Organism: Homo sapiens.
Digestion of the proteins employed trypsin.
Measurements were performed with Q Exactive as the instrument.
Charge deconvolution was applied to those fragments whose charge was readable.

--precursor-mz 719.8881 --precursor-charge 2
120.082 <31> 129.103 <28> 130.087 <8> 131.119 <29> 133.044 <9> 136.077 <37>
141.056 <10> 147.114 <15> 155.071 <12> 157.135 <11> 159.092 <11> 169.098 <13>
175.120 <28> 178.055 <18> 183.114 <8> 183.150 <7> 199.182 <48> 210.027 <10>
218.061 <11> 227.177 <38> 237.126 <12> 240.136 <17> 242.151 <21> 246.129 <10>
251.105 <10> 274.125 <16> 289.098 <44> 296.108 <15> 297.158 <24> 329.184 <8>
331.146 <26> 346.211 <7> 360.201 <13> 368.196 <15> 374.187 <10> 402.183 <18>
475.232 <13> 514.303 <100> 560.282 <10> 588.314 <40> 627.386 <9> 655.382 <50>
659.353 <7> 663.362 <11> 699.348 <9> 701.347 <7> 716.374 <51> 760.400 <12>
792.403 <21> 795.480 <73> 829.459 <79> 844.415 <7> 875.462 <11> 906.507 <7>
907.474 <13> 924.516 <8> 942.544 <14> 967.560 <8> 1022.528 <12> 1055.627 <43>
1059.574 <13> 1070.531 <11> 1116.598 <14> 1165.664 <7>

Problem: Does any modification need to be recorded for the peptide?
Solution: Modified: yes (carbamidomethylation on C2).

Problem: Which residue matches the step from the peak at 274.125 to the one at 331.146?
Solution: With a residue mass of 57.021, glycine (G) matches the gap of 57.021.

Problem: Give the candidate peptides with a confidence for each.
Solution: LC(+57.02)GALEPALPAQAK 0.99

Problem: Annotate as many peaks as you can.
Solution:
y1-H2O: 129.103
y1-NH3: 130.087
C(cam) immonium: 133.044
y1: 147.114
internal-GAL: 242.151
a2: 246.129
b2: 274.125
internal-C(+57.02)GA: 289.098
internal-PAQ: 297.158
y3-NH3: 329.184
b3: 331.146
y3: 346.211
internal-PAQA: 368.196
a4: 374.187
b4: 402.183
y5: 514.303
y6: 627.386
y8: 795.480
y9-H2O: 906.507
b9-H2O: 907.474
y9: 924.516
y12: 1165.664